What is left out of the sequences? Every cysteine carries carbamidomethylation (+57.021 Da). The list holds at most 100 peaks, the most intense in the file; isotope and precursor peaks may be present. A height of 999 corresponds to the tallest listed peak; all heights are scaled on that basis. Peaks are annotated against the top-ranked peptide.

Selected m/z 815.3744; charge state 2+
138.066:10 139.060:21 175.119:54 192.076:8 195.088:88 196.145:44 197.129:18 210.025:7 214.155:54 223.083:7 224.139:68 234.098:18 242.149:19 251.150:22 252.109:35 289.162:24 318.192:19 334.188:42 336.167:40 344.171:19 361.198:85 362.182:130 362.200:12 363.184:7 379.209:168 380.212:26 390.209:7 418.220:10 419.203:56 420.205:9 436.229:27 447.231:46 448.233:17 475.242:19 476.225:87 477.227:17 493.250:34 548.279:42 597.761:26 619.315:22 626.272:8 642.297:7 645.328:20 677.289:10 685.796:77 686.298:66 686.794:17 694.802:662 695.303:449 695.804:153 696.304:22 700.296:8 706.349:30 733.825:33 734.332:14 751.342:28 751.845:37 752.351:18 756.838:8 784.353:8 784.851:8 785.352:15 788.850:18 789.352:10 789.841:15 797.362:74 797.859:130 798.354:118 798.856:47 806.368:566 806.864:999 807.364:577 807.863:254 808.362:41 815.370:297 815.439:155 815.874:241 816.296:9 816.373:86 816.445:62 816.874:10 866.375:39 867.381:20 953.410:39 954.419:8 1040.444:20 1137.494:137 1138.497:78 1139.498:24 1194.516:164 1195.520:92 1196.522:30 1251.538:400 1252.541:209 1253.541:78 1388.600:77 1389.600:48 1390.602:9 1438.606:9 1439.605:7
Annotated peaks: 175.119 -> y1 +R, 289.162 -> y2 +N, 390.209 -> y3 +T, 447.231 -> y4 +G, 548.279 -> y5 +T, 619.315 -> y6 +A, 706.349 -> y7 +S, 866.375 -> y8 +C, 953.410 -> y9 +S, 1040.444 -> y10 +S, 1137.494 -> y11 +P, 1194.516 -> y12 +G, 597.761 -> y12^2, 1251.538 -> y13 +G, 626.272 -> y13^2, 1388.600 -> y14 +H, 694.802 -> y14^2, 751.342 -> y15^2 +L, 242.149 -> b2 +QL, 379.209 -> b3 +H, 436.229 -> b4 +G, 493.250 -> b5 +G, 685.796 -> y14-H2O^2, 224.139 -> b2-H2O, 361.198 -> b3-H2O, 362.182 -> b3-NH3, 418.220 -> b4-H2O, 419.203 -> b4-NH3, 475.242 -> b5-H2O, 476.225 -> b5-NH3, 1438.606 -> b15-NH3, 214.155 -> a2, 806.368 -> p-H2O^2, 806.864 -> p-NH3^2, 815.370 -> p^2, 195.088 -> HG internal, 251.150 -> LH internal, 252.109 -> HGG internal, 362.200 -> b3-H2O+i, 363.184 -> b3-NH3+i, 380.212 -> b3+i, 420.205 -> b4-NH3+i, 448.233 -> y4+i, 477.227 -> b5-NH3+i, 686.298 -> y14-H2O^2+i, 686.794 -> y14-H2O^2+2i, 695.303 -> y14^2+i, 695.804 -> y14^2+2i, 696.304 -> y14^2+3i, 751.845 -> y15^2+i, 752.351 -> y15^2+2i, 807.364 -> p-NH3^2+i, 807.863 -> p-NH3^2+2i, 808.362 -> p-NH3^2+3i, 815.874 -> p^2+i, 816.373 -> p^2+2i, 816.874 -> p^2+3i, 867.381 -> y8+i, 954.419 -> y9+i, 1138.497 -> y11+i, 1139.498 -> y11+2i, 1195.520 -> y12+i, 1196.522 -> y12+2i, 1252.541 -> y13+i, 1253.541 -> y13+2i, 1389.600 -> y14+i, 1390.602 -> y14+2i, 1439.605 -> b15-NH3+i
Candidate peptides:
  QLHGGPSSCSATGTNR 99%
Mods: only the fixed ones
Elemental formula: C63H104N24O25S
Intensity explained: 88%
Bonds covered: 15 of 15
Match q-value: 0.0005
Source protein: Protease 1 (P15636)
Position in protein: 413-428
Taxon: Achromobacter lyticus
Cleavage: one end was not made by the enzyme
Residues the ladder does not order: none

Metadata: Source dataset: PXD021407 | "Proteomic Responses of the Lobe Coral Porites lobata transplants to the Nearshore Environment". The sample comes from Porites lobata. Sample details: material: coral fragment; extract: host S9 post-mitochondrial protein fraction, tryptic digest. Proteolysis was carried out with trypsin. Recorded with HCD fragmentation (instrument: Q Exactive).